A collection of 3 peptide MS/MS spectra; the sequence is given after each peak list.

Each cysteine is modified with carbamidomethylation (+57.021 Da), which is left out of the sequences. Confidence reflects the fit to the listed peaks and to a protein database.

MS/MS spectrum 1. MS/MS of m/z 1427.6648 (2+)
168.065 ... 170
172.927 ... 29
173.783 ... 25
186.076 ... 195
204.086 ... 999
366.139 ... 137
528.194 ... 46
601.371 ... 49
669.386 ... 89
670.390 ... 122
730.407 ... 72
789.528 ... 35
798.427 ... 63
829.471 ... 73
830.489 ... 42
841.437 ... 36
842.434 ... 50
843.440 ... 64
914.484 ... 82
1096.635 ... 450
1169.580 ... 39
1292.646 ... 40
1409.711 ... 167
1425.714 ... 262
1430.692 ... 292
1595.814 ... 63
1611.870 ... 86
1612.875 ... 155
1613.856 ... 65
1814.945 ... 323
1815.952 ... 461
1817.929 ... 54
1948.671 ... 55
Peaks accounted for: oxonium HexNAc-2H2O = 168.065; oxonium HexNAc-H2O = 186.076; oxonium HexNAc = 204.086; oxonium HexHexNAc = 366.139; oxonium Hex2HexNAc = 528.194; y6 = 601.371; y7 = 730.407; y8 = 829.471; y11 = 1096.635; Y0 = 1611.870; Y0 isotope = 1612.875; Y1 = 1814.945; Y1 isotope = 1815.952
Shortlist:
#1 ANTTQPGIVEGGQVLK plus an N-glycan near 1241 Da; its composition is open, taking the precursor as the M+1 isotope peak (0.90)
Precursor neutral mass: 2853.315 Da

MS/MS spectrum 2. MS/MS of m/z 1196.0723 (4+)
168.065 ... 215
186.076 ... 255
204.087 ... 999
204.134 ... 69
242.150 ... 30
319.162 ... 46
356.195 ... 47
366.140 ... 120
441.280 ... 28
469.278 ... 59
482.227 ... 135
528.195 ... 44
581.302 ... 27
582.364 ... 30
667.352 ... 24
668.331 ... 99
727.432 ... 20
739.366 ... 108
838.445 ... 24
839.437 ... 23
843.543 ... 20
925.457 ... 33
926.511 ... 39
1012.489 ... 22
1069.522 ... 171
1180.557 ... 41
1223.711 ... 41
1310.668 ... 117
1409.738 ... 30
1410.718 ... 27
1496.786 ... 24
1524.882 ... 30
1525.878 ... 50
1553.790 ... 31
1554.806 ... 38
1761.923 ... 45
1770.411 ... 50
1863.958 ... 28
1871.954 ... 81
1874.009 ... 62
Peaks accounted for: oxonium HexNAc-2H2O = 168.065; oxonium HexNAc-H2O = 186.076; oxonium HexNAc = 204.087; y2 = 204.134; b2 = 242.150; y3 = 319.162; b3 = 356.195; oxonium HexHexNAc = 366.140; b4 = 469.278; y4 = 482.227; oxonium Hex2HexNAc = 528.195; y5 = 581.302; b5 = 582.364; y6 = 668.331; y7 = 739.366; y8 = 838.445; y9 = 925.457; y10 = 1012.489; y11 = 1069.522; y12-NH3 = 1180.557; b11 = 1223.711; y13 = 1310.668; y14 = 1409.738; y15 = 1496.786; b14 = 1524.882; b14 isotope = 1525.878; y16 = 1553.790; y16 isotope = 1554.806; Y0++ = 1770.411; Y1++ = 1871.954
Shortlist:
#1 IQNILSEKPTVTTVYANNGSVLQGSSVASVYDGK with an N-glycan of about 1241 Da, composition not settled (0.90)
Precursor neutral mass: 4780.260 Da

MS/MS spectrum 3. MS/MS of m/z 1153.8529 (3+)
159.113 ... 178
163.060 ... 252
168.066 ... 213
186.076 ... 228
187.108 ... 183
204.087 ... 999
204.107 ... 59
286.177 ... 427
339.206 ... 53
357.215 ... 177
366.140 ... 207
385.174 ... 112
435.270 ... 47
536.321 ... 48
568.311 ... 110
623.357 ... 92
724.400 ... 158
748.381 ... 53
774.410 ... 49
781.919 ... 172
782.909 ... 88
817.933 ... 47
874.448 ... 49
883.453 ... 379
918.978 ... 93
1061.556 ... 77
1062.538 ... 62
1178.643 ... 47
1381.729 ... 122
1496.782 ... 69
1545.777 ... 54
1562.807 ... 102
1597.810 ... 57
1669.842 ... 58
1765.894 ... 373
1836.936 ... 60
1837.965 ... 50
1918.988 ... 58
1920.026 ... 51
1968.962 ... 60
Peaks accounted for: a2 = 159.113; oxonium HexNAc-2H2O = 168.066; oxonium HexNAc-H2O = 186.076; b2 = 187.108; oxonium HexNAc = 204.087; b3 = 286.177; b4-H2O = 339.206; b4 = 357.215; oxonium HexHexNAc = 366.140; internal-PATD = 385.174; y3 = 435.270; y4 = 536.321; y5 = 623.357; y6 = 724.400; y15++ = 781.919; Y1++ = 1061.556; y11 = 1178.643; y15-NH3 = 1545.777; y15 = 1562.807; Y0 = 1918.988
Shortlist:
#1 SVVAPATDGGLN(HexNAc2Hex7)LTSTFLR (0.90)
Calculated mass: 3458.5445 Da
Precursor error: -2.2 ppm
Backbone bonds with an ion: 8 of 18
Precursor neutral mass: 3458.537 Da

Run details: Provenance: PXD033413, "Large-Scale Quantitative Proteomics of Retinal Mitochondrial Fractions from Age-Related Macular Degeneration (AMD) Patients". Material from Homo sapiens was analysed. Conditions of this sample: material: retinal pigment epithelium, organelle-enriched fraction; clinical group: no AMD (Minnesota Grading System stage 1). Digest: trypsin. Mass spectrometer: Orbitrap Fusion Lumos.